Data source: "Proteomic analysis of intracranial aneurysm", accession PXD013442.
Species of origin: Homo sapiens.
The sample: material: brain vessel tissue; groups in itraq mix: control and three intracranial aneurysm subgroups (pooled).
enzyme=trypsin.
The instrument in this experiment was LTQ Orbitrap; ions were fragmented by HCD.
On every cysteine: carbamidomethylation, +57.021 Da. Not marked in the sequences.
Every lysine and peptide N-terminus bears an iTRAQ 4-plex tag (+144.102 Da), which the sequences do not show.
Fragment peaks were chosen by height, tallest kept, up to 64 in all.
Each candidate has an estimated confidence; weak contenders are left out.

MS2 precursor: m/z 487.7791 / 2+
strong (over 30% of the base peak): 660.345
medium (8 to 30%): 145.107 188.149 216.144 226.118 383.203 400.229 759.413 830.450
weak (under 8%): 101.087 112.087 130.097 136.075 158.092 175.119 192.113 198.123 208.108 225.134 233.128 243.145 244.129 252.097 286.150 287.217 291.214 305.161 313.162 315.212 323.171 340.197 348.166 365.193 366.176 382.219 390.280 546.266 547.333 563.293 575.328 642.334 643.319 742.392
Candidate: AVPYPQR, probability 99%
PTMs: only the fixed ones | Intensity explained: 76% | Cleavages seen: 5 of 6 | Species: Bos taurus
Peaks accounted for:
112.087,imm(R-NH3)
136.075,imm(Y)
158.092,y1-NH3
175.119,y1
188.149,a1
198.123,internal PQ-CO
216.144,b1
226.118,internal PQ
286.150,y2-NH3
287.217,a2
315.212,b2
382.219,y3-H2O
383.203,y3-NH3
400.229,y3
546.266,y4-NH3
547.333,a4
563.293,y4
575.328,b4
643.319,y5-NH3
660.345,y5
742.392,y6-NH3
759.413,y6